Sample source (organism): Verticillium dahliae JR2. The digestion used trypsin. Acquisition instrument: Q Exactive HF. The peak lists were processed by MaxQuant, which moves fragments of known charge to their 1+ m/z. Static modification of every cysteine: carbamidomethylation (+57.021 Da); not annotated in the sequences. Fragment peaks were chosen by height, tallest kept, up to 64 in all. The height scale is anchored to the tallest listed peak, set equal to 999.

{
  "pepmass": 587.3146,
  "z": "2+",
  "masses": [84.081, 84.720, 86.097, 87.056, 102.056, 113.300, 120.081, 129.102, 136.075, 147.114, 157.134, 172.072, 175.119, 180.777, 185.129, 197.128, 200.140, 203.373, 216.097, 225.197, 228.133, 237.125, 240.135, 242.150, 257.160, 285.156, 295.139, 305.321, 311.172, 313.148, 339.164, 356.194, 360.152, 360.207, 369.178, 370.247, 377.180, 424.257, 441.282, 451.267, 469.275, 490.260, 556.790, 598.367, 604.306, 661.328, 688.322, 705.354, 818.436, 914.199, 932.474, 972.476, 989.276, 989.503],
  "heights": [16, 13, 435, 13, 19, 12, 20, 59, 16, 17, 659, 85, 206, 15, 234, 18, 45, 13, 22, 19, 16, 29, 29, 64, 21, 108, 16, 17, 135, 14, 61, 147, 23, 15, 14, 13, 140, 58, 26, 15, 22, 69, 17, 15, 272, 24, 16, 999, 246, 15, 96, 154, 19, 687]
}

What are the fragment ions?
y1	175.12
y3	377.18
y4	490.26
y5	604.31
y6	705.35
y7	818.44
y8	932.47
y9	989.50
b2	185.13
b3	242.15
b4	356.19
b5	469.28
y3-NH3	360.15
y6-NH3	688.32
y9-NH3	972.48
b4-NH3	339.16
b5-H2O	451.27
a2	157.13
a5	441.28
int. GN	172.07
int. NI-CO	200.14
int. TN	216.10
int. NI	228.13
int. LGN	285.16
imm L/I	86.10
imm N	87.06

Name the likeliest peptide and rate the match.
  ALGNITNLSDR (almost certain)

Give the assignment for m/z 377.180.
The peak at m/z 377.180 is y3: the last 3 residues (SDR), charge 1+.

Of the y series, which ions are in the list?
y1, y3, y4, y5, y6, y7, y8 and y9.